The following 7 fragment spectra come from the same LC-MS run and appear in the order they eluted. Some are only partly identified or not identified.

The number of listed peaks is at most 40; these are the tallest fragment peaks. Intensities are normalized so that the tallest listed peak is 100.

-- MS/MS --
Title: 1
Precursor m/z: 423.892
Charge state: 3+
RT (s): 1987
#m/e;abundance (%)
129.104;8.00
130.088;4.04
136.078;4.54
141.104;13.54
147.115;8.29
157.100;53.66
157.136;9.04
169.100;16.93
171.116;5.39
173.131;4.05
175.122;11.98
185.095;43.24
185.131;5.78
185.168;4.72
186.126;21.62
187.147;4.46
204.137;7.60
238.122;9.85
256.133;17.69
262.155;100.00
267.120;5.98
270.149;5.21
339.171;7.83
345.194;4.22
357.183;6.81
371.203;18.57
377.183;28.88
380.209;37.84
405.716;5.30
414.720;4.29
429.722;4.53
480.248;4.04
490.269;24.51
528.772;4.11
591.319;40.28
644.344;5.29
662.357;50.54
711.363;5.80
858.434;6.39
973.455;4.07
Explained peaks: {"y1": 175.122, "y6": 711.363, "y7": 858.434, "y7^2+": 429.722, "y8^2+": 480.248, "y9^2+": 528.772, "a2": 186.126}
Assignment: NVPTFGEHNVR
Match confidence: favoured, 65%
Alternatives: n/a

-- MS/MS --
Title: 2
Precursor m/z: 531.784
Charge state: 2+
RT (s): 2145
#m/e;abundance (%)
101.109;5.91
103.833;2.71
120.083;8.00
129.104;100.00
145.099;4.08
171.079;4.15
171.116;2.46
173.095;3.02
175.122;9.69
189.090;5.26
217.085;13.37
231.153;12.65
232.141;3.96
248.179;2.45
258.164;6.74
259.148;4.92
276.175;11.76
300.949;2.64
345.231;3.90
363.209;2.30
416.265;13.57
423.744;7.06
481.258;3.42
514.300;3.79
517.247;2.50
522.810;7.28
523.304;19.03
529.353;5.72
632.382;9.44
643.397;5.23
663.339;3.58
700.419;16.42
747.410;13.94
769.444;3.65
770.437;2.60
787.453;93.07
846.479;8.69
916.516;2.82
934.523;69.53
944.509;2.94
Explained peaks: {"y1": 175.122, "y5": 632.382, "y6": 747.410, "y7": 846.479, "y7^2+": 423.744, "y8^2+": 481.258, "b2": 217.085, "a2": 189.090, "Imm-K": 101.109}
Assignment: TDVDSEIKR
Match confidence: probable, 90%
Alternatives: n/a
Cleavages seen: 5 of 8

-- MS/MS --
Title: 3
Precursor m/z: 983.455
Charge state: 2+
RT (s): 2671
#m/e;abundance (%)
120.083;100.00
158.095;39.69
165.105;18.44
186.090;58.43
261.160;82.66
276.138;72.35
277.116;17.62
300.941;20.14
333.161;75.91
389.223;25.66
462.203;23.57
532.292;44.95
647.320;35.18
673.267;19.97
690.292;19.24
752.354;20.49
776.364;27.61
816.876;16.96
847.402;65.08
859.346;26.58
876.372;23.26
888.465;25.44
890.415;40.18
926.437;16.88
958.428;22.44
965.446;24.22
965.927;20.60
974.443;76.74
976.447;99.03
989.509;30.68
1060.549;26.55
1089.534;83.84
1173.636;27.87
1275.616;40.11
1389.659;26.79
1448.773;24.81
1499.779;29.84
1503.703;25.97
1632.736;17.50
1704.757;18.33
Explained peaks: {"y2": 261.160, "y4": 532.292, "y5": 647.320, "y6": 776.364, "y7": 847.402, "y8": 976.447, "y9": 1089.534, "y10": 1275.616, "y11": 1389.659, "y12": 1503.703, "y12^2+": 752.354, "y13": 1632.736, "y13^2+": 816.876, "y14^2+": 890.415, "b2": 186.090, "b3": 333.161, "b4": 462.203, "b6": 690.292, "b7": 876.372, "b14": 1704.757, "y8-18": 958.428, "b6-17": 673.267, "b7-17": 859.346, "a2": 158.095, "prec-17^2+": 974.443, "Imm-F": 120.083}
Assignment: NAFENNWIEAEDRDNK with an M+1 precursor
Match confidence: secure, 99%
Alternatives: n/a
Cleavages seen: 12 of 15

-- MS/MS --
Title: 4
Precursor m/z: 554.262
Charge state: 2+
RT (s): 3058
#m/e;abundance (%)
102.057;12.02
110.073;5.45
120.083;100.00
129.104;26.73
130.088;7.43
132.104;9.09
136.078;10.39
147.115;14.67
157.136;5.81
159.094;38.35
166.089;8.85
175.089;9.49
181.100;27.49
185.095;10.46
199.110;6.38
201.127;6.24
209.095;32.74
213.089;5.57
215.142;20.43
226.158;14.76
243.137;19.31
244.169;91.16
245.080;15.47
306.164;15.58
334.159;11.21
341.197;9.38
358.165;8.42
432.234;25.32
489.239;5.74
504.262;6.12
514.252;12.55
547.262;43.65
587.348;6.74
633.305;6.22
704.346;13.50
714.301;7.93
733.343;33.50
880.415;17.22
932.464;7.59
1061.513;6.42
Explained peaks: {"y1": 147.115, "y2": 244.169, "y4": 432.234, "y5": 547.262, "y6": 733.343, "y7": 880.415, "y8^2+": 489.239, "y1-18": 129.104, "y1-17": 130.088, "y2-18": 226.158, "b2-18": 209.095, "b6-18": 714.301, "a1": 102.057, "a2": 199.110, "int FW-28": 306.164, "int FW": 334.159, "Imm-F": 120.083, "Imm-W": 159.094}
Assignment: EPFWDGMPK with an M+1 precursor
Match confidence: secure, 99%
Alternatives: n/a
Cleavages seen: 7 of 8

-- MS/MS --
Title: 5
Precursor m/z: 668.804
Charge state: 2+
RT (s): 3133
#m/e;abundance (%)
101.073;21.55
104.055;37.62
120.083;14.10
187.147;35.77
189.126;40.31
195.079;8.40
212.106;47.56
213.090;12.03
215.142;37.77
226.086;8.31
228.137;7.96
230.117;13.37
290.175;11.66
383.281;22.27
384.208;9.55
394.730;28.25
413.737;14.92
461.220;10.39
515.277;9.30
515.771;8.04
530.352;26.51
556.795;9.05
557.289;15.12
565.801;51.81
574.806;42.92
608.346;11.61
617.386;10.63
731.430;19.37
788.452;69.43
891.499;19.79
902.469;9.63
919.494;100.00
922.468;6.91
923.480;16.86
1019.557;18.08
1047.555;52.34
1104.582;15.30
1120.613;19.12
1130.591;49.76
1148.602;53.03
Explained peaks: {"y4": 461.220, "b2-18": 226.086, "Imm-F": 120.083}
Assignment: ENGDDVFVHFSA
Match confidence: uncertain, 60%
Alternatives: n/a

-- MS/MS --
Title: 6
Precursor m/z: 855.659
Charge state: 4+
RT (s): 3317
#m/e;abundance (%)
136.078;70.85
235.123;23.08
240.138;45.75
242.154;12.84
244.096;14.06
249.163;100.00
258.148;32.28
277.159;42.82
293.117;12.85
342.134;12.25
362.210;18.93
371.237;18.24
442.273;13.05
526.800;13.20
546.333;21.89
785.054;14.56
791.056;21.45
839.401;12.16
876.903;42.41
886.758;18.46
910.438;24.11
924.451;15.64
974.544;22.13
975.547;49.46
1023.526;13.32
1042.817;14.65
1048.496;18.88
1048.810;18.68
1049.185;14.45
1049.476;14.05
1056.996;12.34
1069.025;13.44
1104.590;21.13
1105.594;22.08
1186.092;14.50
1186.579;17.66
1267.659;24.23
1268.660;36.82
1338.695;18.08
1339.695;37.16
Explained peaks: {"y6": 839.401, "y7": 910.438, "y8": 1023.526, "y14^2+": 876.903, "y18^2+": 1069.025, "y20^2+": 1186.092, "y20^3+": 791.056, "y23^3+": 886.758, "y24^3+": 924.451, "y27^3+": 1048.496, "b2": 277.159, "a2": 249.163, "int PED": 342.134, "Imm-Y": 136.078}
Assignment: LYENELGDDPHTVAIPEDMQELAEEYRDK
Match confidence: probable, 90%
Alternatives: n/a
Cleavages seen: 9 of 28

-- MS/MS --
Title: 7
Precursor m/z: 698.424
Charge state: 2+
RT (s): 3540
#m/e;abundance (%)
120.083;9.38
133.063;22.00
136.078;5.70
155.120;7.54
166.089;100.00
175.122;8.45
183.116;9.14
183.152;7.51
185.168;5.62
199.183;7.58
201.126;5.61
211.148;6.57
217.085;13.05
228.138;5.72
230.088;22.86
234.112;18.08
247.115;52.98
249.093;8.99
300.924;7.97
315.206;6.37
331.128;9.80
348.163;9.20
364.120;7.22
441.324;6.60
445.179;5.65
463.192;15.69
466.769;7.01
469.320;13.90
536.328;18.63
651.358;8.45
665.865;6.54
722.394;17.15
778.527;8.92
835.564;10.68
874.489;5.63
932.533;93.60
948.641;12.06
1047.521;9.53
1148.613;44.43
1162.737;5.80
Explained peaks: {"y1": 133.063, "y2": 234.112, "b4": 469.320, "b7": 778.527, "b9": 948.641, "b11": 1162.737, "y2-17": 217.085, "y3-18": 331.128, "a4": 441.324}
Assignment: KLNIPIVGIVDTN
Match confidence: probable, 90%
Alternatives: n/a
Cleavages seen: 5 of 12

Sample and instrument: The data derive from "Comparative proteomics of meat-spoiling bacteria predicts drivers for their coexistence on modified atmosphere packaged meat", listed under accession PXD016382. Conditions of this sample: material: bacterial cells; medium: meat simulation medium; time: exponential growth phase. Proteins were cut into peptides with trypsin. Fragmentation: HCD; instrument: Q Exactive HF-X.